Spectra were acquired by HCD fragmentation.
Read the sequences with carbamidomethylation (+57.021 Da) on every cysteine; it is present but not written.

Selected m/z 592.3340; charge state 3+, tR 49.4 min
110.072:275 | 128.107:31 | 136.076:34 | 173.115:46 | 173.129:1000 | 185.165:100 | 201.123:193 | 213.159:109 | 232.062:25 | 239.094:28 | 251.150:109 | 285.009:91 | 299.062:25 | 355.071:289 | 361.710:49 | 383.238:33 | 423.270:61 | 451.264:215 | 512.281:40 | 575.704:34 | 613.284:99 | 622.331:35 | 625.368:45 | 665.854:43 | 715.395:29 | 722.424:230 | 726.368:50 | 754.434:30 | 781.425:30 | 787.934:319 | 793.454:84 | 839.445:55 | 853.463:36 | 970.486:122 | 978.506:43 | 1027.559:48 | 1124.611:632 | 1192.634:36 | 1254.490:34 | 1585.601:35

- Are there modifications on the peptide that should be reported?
  Negative.

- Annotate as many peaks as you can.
  383.24	y3
512.28	y4
625.37	y5
722.42	y6
361.71	y6²⁺
793.45	y7
1027.56	y9
1124.61	y10
787.93	y14²⁺
201.12	b2
622.33	y11-H2O²⁺
173.13	a2
251.15	LH internal
451.26	SILH internal
110.07	H immonium
136.08	Y immonium

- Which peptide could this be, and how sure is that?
  - SLSILHPAYAPIEHVK | very high

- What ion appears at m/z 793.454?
  The peak at m/z 793.454 is the ion y7, which here means the last 7 residues (APIEHVK), charge 1+.

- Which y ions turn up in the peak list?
  y3, y4, y5, y6, y7, y9, y10 and y14.

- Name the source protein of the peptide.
  Patatin-like phospholipase domain-containing protein 5 (PNPLA5, Q7Z6Z6), residues 82 to 97.